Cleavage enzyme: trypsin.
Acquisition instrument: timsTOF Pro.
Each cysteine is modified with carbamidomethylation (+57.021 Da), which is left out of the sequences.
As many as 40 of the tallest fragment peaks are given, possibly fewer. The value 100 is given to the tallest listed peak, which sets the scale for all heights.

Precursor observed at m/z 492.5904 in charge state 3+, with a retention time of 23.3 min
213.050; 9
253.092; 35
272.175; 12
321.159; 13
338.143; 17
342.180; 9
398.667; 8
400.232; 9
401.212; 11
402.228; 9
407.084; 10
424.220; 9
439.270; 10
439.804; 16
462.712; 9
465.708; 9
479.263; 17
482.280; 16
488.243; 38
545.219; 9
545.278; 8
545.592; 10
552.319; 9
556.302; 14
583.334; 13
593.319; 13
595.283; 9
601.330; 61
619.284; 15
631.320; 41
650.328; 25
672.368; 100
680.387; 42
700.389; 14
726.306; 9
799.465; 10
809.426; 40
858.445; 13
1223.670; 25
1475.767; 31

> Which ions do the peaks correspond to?
401.212 (y3 +PER) | 488.243 (y4 +S) | 601.330 (y5 +L) | 672.368 (y6 +A) | 809.426 (y7 +H) | 1223.670 (y11) | 253.092 (b2 +DH) | 479.263 (b4 +IL)

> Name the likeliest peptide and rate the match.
{"DHILTSHALSPER": "firm"}